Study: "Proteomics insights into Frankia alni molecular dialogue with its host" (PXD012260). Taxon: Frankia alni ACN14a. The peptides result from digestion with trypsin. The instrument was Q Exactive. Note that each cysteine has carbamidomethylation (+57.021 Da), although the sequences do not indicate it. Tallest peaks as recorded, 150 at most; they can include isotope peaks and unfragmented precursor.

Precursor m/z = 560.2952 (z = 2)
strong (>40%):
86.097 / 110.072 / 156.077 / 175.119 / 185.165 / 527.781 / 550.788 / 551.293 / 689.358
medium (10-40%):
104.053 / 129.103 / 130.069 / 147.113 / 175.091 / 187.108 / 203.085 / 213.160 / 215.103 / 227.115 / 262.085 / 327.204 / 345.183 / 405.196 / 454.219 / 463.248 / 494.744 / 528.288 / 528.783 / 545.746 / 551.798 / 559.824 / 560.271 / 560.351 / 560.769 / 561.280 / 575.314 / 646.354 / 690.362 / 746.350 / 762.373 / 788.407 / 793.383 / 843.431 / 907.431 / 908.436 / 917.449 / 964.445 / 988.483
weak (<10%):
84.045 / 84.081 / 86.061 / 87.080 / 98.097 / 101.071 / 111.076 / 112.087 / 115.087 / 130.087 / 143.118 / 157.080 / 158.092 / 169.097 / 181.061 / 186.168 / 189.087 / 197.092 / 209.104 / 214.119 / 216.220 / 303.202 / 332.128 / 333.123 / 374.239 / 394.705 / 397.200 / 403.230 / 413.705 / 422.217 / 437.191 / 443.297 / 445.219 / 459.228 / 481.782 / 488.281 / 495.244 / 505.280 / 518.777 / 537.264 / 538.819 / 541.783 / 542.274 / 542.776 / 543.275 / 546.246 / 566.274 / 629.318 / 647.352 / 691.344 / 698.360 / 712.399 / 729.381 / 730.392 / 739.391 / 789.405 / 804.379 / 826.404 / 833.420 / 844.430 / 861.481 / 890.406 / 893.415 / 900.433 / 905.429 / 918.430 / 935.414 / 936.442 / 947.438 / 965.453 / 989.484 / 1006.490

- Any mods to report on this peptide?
  Yes, list oxidation on M4.

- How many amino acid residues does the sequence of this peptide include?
  Length: 11 residues.

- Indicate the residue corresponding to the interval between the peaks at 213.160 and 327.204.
  Gap of 114.044 observed, consistent with residue mass 114.043 for asparagine (N).

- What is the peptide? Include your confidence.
  IVNM(+15.99)ASNAGVK (0.99)

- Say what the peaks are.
    147.113 y1
  303.202 y3
  374.239 y4
  488.281 y5
  575.314 y6
  646.354 y7
  793.383 y8
  397.200 y8++
  907.431 y9
  454.219 y9++
  1006.490 y10
  213.160 b2
  327.204 b3
  746.350 b7
  129.103 y1-H2O
  130.087 y1-NH3
  843.431 y9-CH4SO
  890.406 y9-NH3
  422.217 y9-CH4SO++
  988.483 y10-H2O
  494.744 y10-H2O++
  185.165 a2
  333.123 internal-NM(+15.99)A
  84.081 imm(K-NH3)
  86.097 imm(L/I)
  104.053 imm(M)
  186.168 a2 13C
  495.244 y10-H2O++ 13C
  647.352 y7 13C
  844.430 y9-CH4SO 13C
  908.436 y9 13C
  989.484 y10-H2O 13C

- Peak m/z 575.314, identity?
  The signal at m/z 575.314 corresponds to y6, namely the last 6 residues (SNAGVK), charge 1+.

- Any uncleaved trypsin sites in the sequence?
  None were missed.

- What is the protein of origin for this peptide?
  3-oxoacyl-[acyl-carrier protein] reductase (FRAAL5306, Q0RF12), residues 137 to 147.

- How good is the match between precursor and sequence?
  Expected m/z 560.2950; deviation +0.4 ppm.